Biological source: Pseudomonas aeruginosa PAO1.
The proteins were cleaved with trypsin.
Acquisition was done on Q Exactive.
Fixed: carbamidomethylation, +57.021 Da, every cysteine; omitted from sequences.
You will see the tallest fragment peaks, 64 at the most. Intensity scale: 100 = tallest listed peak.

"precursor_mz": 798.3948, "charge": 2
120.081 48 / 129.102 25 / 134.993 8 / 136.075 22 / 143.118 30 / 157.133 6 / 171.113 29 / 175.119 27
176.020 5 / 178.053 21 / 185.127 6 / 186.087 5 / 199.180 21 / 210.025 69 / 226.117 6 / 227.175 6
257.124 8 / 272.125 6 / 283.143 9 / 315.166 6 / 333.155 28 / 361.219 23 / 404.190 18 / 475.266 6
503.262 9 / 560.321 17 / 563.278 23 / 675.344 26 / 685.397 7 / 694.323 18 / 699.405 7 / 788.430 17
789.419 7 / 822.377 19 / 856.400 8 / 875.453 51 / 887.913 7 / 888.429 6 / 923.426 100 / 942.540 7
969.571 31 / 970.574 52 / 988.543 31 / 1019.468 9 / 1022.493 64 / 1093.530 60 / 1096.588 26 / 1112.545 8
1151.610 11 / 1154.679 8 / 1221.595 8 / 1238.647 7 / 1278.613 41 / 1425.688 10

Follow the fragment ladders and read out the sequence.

Precursor at m/z 798.3948 and 2+, hence neutral mass 1594.775 Da.

Stepping through the y ions from the C-terminus, beginning from water plus a proton (19.018):
y1 175.119: +156.101 = R
y3 361.219: +186.100 = a mass that would fit S + V
y5 563.278: +202.059 = a mass that would fit A + M, or D + S
y6 694.323: +131.045 = M
y7 822.377: +128.054 = Q
y8 923.426: +101.049 = T
y9 1022.493: +99.067 = V
y10 1093.530: +71.037 = A
y11 1221.595: +128.065 = Q
y12 1278.613: +57.018 = G
y13 1425.688: +147.075 = F
Subtracting the last y ion from MH+: 170.09 = a mass that would fit A + V, or G + L/I

Reading the b ions from the N-terminus, with a proton (1.007) as the start:
b2 171.113: +170.106 = a mass that would fit A + V, or G + L/I
b? 503.262: +332.149 = residues left unassigned

So far the sequence reads [170.106 Da]FGQAVTQM[202.059 Da][186.100 Da]R, with masses in place of the unread parts.

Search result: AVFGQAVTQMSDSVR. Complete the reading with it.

AV accounts for the 170.106 gap (calc. 170.106).
SD accounts for the 202.059 gap (calc. 202.059).
SV accounts for the 186.100 gap (calc. 186.100).
Peptide mass: 1594.777 Da (calculated).

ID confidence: 0.99
Fragment assignments: 120.081 is immonium F, 143.118 is a2, 171.113 is b2, 175.119 is y1, 186.087 is int(GQ), 257.124 is int(GQA), 333.155 is int(FGQ), 361.219 is y3, 404.190 is int(FGQA), 475.266 is a5, 503.262 is b5, 563.278 is y5, 694.323 is y6, 822.377 is y7, 923.426 is y8, 1022.493 is y9, 1093.530 is y10, 1221.595 is y11, 1278.613 is y12, 1425.688 is y13